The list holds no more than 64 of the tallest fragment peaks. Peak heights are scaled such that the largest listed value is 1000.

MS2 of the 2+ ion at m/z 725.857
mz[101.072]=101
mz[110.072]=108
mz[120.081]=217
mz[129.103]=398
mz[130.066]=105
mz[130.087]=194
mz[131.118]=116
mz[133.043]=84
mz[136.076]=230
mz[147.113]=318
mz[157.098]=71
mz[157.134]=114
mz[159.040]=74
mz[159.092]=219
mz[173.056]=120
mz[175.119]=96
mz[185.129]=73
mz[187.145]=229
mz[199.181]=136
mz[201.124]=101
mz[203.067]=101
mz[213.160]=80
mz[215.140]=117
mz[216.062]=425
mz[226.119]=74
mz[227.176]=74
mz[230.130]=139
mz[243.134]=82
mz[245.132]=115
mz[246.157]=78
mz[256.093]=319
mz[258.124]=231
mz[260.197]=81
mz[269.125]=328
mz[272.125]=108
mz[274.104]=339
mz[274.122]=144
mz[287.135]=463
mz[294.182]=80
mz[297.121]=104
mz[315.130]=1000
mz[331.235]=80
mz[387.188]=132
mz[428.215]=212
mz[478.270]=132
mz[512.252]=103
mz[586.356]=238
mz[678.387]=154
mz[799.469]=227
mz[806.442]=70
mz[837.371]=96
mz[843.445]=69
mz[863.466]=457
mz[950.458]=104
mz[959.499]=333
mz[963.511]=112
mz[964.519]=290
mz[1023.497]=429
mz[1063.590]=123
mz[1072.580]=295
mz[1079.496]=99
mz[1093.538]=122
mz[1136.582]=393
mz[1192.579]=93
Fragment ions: 101.072 immonium Q | 129.103 y1-H2O | 130.087 y1-NH3 | 133.043 immonium C(cam) | 147.113 y1 | 159.040 b1 | 216.062 b2 | 260.197 y2 | 287.135 a3 | 297.121 b3-H2O | 315.130 b3 | 331.235 y3 | 428.215 b4 | 478.270 y4 | 512.252 y9²⁺ | 678.387 y6 | 799.469 y8-CH4SO | 806.442 y7 | 863.466 y8 | 959.499 y9-CH4SO | 1023.497 y9 | 1072.580 y10-CH4SO | 1136.582 y10
Candidate peptides:
1. (+43.01)-DGVLC(+57.02)GQSLM(+15.99)ALK - 85%
2. other - 15%
Monoisotopic mass: 1449.6956 Da
Bonds covered: 11 of 12
Order not shown by the fragments: S8-L9

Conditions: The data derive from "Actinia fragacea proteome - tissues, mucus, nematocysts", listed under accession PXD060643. The sample analysed here came from Actinia fragacea. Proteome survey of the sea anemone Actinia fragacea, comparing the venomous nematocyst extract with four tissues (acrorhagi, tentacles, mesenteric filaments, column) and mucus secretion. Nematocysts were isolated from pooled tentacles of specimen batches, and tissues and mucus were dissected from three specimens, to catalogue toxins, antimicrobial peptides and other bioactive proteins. The digestion used trypsin. Fragmentation by HCD; spectra measured on Q Exactive HF.